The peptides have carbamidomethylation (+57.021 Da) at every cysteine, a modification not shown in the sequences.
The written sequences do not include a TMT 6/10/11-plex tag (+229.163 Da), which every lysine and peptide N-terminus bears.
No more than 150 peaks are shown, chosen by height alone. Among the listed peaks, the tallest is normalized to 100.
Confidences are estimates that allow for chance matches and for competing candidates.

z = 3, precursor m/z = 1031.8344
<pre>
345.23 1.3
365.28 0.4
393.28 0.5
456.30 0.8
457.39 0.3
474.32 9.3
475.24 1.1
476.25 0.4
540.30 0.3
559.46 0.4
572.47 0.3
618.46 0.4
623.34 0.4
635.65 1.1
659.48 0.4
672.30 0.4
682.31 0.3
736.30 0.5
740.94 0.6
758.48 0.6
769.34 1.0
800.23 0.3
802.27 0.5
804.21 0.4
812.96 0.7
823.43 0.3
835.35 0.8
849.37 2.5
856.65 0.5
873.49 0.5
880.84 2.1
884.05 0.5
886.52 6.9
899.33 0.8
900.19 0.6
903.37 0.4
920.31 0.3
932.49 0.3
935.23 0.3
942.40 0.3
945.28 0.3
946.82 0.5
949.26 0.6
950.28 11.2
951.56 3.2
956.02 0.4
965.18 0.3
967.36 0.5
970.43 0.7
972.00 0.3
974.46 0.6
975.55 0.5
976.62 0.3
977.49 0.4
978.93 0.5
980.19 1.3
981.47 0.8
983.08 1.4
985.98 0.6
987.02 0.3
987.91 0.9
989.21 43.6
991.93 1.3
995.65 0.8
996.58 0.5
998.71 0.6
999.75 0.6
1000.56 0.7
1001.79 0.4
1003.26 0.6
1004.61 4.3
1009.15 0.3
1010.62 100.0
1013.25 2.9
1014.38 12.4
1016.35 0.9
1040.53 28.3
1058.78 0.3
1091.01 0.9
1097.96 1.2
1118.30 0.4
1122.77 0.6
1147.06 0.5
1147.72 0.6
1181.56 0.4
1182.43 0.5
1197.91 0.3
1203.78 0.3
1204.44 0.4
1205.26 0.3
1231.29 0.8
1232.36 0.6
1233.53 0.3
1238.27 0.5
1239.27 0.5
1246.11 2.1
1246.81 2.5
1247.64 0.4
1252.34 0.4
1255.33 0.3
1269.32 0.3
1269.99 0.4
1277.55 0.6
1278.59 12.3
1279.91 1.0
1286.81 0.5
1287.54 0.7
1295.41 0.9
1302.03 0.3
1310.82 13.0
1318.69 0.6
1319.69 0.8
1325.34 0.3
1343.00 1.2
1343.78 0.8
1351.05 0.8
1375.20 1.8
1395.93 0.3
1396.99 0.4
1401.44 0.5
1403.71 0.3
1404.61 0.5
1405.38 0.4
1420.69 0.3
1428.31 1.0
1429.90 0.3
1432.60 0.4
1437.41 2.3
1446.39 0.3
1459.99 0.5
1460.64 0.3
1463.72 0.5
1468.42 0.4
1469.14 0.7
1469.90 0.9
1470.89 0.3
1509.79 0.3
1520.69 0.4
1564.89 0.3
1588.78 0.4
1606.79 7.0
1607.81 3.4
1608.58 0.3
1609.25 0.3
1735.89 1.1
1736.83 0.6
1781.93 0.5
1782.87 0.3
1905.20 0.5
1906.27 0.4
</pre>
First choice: YM(ox)M(ox)IVDPAISSSGPAGSYRPYDEGLR
Certainty: 0.90
Modified residues: oxidation on M2 and oxidation on M3; Theoretical neutral mass: 3092.4786 Da; Share of listed intensity explained: 26%; Bond coverage: 3 of 25; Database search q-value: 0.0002; Species: Homo sapiens; Precursor neutral mass: 3092.481 Da; Stretches of unproven order: Y1-D6, P7-R19, P20-D22, E23-R26
Fragment annotation: 474.32 (y4) | 475.24 (y4 isotope) | 849.37 (y7) | 1014.38 (b6) | 1040.53 (y20^2+) | 1278.59 (b9-NH3) | 1310.82 (b22^2+) | 1606.79 (y15-H2O) | 1607.81 (y15-H2O isotope)

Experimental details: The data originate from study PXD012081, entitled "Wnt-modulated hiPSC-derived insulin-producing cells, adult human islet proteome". Source species: Homo sapiens. Protease used: trypsin. Fragment spectra were generated by CID and measured on Orbitrap Fusion. Fragment tolerance: 0.5 m/z.